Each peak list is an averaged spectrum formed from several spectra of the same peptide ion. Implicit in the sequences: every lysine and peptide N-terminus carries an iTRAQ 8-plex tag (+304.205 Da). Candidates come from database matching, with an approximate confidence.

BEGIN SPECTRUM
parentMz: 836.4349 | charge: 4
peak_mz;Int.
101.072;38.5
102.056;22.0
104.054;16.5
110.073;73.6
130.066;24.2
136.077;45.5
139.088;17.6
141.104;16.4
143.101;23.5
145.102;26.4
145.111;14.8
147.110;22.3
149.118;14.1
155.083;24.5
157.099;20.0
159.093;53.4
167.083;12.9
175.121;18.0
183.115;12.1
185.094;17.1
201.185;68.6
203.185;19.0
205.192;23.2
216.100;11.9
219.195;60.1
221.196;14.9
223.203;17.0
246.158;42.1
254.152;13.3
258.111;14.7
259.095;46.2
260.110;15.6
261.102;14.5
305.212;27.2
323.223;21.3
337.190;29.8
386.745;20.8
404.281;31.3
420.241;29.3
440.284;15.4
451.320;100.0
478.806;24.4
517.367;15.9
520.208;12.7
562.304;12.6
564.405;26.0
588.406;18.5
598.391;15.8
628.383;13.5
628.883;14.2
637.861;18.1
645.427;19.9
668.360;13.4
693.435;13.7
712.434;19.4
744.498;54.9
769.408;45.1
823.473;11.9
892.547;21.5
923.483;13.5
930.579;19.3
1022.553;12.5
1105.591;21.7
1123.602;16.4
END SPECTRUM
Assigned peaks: [(451.320, "y1"), (598.391, "y2"), (712.434, "y3"), (420.241, "b1"), (668.360, "b3"), (769.408, "b4"), (923.483, "b6"), (1022.553, "b7"), (1123.602, "b8"), (823.473, "y4-NH3"), (1105.591, "b8-H2O"), (254.152, "int PGV"), (520.208, "int PSYGD"), (101.072, "Q immonium"), (102.056, "E immonium"), (104.054, "M immonium"), (136.077, "Y immonium"), (305.212, "intact tag")]
Suggested sequence: DFTTPGVTIFMQVPSYGDELQNFK
Probability: 90%
Formula: C139[13C]14H232N34[15N]2O45S; Theoretical neutral mass: 3341.7103 Da; Explained intensity: 30%; Bond coverage: 9 of 23; Order not fixed by the main ion series: F2-T3, P5-G6, I9-Q21

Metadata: Taxon: Escherichia coli. Fragmented by HCD.